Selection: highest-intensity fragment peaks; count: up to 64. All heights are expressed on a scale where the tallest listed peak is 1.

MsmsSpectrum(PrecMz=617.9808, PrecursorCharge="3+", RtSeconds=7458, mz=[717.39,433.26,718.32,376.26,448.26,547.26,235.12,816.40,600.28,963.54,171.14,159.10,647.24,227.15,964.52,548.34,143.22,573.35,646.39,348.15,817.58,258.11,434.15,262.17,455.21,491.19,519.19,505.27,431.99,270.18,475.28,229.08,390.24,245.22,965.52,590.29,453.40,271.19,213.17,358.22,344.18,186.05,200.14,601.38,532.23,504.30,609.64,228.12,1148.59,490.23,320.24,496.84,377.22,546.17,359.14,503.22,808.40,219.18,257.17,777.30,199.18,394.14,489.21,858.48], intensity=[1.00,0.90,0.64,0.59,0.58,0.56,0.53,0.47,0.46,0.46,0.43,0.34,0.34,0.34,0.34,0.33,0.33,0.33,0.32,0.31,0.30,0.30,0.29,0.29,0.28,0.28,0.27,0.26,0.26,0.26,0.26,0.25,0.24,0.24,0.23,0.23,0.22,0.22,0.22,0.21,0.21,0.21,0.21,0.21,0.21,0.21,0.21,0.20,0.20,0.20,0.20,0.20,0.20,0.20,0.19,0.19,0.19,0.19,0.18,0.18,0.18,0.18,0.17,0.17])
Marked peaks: y2 +DK at 262.17; y3 +W at 448.26; y4 +V at 547.26; y5 +V at 646.39; y6 +A at 717.39; y7 +V at 816.40; y8 +F at 963.54; y10 +GQ at 1148.59; b2 +[+42.0106]-AD at 229.08; b3 +F at 376.26; b4 +G at 433.26; b3-H2O at 358.22; a3 at 348.15; b5 or y9++ at 546.17; imm W at 159.10; b3 M+1 at 377.22; b4 M+1 at 434.15; y7 M+1 at 817.58; y8 M+1 at 964.52
Matches:
1) [+42.0106]-ADFGISAGQFVAVVWDK - confident, 99%
Modified residues: acetylation on the N-terminus
Formula: C87H126N20O25
Monoisotopic mass: 1850.9203 Da
Cleavages seen: 11 of 16
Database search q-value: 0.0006
Protein match: Anamorsin (CIAPIN1, Q6FI81)
Neutral mass: 1850.921 Da
Order not shown by the fragments: A1-D2, I5-A7, G8-Q9, D16-K17

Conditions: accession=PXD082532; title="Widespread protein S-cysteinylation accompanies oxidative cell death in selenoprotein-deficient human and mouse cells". Species listed for the study: Homo sapiens and Mus musculus. Conditions of this sample: extract: in-gel tryptic digest. Enzyme used for proteolysis: trypsin. Acquisition details: instrument Orbitrap Fusion Lumos, fragmentation HCD. Low-resolution MS/MS; allow 0.5 m/z on fragment masses.